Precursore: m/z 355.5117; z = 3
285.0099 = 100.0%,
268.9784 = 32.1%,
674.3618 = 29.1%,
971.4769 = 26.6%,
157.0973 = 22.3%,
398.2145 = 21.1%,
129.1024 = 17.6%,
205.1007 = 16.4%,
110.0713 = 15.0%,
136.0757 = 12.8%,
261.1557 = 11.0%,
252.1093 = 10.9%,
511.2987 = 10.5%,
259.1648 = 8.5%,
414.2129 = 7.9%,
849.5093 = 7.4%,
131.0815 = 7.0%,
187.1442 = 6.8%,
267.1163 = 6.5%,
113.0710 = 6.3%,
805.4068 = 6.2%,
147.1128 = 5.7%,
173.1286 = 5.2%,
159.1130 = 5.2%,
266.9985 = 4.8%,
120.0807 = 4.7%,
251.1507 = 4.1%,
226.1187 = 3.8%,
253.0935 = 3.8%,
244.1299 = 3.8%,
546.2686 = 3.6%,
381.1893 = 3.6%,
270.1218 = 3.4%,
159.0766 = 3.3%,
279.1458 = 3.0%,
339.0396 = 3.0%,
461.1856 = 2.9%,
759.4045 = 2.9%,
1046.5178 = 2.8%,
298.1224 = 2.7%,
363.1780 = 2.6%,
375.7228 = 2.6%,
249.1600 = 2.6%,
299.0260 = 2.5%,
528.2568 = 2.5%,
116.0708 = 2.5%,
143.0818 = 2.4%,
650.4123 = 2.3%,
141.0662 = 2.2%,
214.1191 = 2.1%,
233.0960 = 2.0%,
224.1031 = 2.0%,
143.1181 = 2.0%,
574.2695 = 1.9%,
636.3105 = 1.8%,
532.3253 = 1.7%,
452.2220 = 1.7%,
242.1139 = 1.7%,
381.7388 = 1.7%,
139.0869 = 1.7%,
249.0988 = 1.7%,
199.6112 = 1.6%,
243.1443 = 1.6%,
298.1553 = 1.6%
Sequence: GTTMYIHNK (almost certain)
Modifications: none; Formula: C46H73N13O14S; Precursor error: +1.1 ppm; Intensity explained: 33%; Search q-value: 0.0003; Protein's organism: Homo sapiens; Stretches of unproven order: G1-T2
Peaks accounted for: y1 = 147.1128 | y2 = 261.1557 | y2++ = 131.0815 | y3 = 398.2145 | y3++ = 199.6112 | y4 = 511.2987 | y5 = 674.3618 | y6 = 805.4068 | b2 = 159.0766 | y1-H2O = 129.1024 | y2-H2O = 243.1443 | y2-NH3 = 244.1299 | y3-NH3 = 381.1893 | b2-H2O = 141.0662 | b3-H2O = 242.1139 | int YIH = 414.2129 | int YIHN = 528.2568 | immonium H = 110.0713 | immonium Y = 136.0757

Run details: The origin of the sample is Homo sapiens. Sample conditions: material: primary tumor tissue (colon); clinical group: colorectal adenocarcinoma; extract: HLA class I peptides (W6/32 immunoprecipitation). Proteolytic digestion was not part of the sample preparation. The instrument used was Orbitrap Ascend.